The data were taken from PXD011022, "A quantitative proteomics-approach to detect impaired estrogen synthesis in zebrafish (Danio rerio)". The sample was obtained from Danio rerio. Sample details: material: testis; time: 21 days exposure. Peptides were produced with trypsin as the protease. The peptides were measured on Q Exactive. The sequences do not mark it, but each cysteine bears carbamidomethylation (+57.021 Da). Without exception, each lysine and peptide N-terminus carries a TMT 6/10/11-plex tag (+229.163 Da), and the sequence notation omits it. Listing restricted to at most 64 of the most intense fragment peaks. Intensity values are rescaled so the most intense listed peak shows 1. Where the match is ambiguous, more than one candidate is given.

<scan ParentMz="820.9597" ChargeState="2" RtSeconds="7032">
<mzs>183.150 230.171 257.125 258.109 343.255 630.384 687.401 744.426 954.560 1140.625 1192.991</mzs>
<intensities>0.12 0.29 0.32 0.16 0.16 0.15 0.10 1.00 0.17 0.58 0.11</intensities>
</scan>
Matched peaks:
230.171,cleaved tag
257.125,y2-H2O
258.109,y2-NH3
343.255,b1
630.384,b3
687.401,b4
744.426,b5
954.560,b7
1140.625,b9
Top hit: LWTGGPIADILQQ
Match probability: 99%
Modifications: only the fixed ones; Calculated mass: 1639.9136 Da; Error: -5.4 ppm; Explained intensity: 93%; Cleavages seen: 6 of 12; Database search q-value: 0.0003; Protein match: pancreatic elastase II (ela2, F1Q5I4); Residues: 160-172; Measured neutral mass: 1639.905 Da; Residues whose order the peaks leave open: W2-T3, P6-I7, A8-D9, I10-Q13